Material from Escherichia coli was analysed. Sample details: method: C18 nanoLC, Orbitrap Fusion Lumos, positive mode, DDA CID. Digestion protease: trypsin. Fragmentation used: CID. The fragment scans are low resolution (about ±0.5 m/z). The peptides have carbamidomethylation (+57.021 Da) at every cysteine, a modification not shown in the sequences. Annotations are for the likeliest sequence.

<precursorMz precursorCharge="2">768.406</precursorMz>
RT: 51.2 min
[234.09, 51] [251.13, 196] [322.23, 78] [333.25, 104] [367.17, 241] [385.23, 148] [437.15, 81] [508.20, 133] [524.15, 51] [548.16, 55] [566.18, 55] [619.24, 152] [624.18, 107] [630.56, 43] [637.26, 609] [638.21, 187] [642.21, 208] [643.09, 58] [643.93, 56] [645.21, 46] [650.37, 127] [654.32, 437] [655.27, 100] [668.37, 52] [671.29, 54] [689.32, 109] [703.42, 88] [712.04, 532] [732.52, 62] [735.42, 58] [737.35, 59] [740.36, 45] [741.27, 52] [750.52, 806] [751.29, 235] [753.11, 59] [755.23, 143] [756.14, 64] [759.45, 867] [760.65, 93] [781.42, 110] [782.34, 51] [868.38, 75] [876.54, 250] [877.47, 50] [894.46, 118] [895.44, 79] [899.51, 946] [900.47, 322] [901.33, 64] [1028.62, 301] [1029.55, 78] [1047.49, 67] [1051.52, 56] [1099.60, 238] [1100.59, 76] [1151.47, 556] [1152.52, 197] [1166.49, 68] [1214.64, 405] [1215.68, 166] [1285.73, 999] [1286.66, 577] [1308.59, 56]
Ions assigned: y13 at 1285.73; y9 at 899.51; precursor-H2O(2+) at 759.45; b6 at 637.26; y13 isotope at 1286.66; y14(2+) at 712.04; y12 at 1214.64; y9 isotope at 900.47; y10 at 1028.62; y11 at 1099.60; b2 at 251.13; b6 isotope at 638.21; y12 isotope at 1215.68; b6-H2O at 619.24; b5 at 508.20; y7 at 689.32; b4 at 437.15; b3 at 322.23; b10 at 1047.49; y7-H2O at 671.29; b2-NH3 at 234.09
Best hit: IHADAEPLAEATGLK
Probability: 0.99
Modified residues: none; Calculated monoisotopic mass: 1534.7991 Da; Bond coverage: 8 of 14; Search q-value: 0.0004